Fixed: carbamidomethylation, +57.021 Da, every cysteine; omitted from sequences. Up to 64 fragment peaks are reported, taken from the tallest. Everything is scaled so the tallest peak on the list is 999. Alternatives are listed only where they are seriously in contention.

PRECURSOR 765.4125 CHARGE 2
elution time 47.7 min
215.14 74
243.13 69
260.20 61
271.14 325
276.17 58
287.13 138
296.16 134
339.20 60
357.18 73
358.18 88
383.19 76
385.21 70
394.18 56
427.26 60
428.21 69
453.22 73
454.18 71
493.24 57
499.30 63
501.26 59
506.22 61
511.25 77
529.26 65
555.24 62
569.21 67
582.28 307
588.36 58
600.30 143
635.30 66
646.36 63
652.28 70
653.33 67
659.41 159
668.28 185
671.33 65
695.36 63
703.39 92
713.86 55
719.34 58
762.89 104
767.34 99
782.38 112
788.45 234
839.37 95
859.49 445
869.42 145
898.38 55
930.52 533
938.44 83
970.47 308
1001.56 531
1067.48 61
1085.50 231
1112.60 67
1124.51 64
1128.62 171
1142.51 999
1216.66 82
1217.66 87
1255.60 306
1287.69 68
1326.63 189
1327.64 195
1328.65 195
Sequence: ELASQAAAEANTLLK, probability 99%
PTMs: none
Monoisotopic mass: 1528.8097 Da
Precursor mass error: +0.5 ppm
Explained intensity: 45%
Cleavages seen: 9 of 14
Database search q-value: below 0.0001
Precursor neutral mass: 1528.810 Da
Order taken from the database: E1-L2, S4-Q5, N11-L13, L14-K15
Peak identities: 215.14 a2 | 243.13 b2 | 260.20 y2 | 271.14 int. QAA | 287.13 int. ASQ | 296.16 b3-18 | 358.18 int. ASQA | 383.19 b4-18 | 501.26 a5 | 511.25 b5-18 | 529.26 b5 | 582.28 b6-18 | 588.36 y5 | 600.30 b6 | 653.33 b7-18 | 659.41 y6 | 671.33 b7 | 788.45 y7 | 859.49 y8 | 930.52 y9 | 1001.56 y10 | 1112.60 y11-17 | 1216.66 y12 | 1217.66 y12 13C | 1287.69 y13
Probably co-isolated: KIWAFGPETTGPNM[Oxidation]VVDMCK, 3+, precursor 766.37. Ions: 499.30 b4 | 652.28 y5 | 703.39 b6 | 898.38 y7

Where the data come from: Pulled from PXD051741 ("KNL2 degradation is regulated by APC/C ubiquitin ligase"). Organism(s): Arabidopsis thaliana. Recorded for this sample: extract: IgG bead affinity purification, in-gel tryptic digest. Enzyme used for proteolysis: trypsin. Measured on maXis.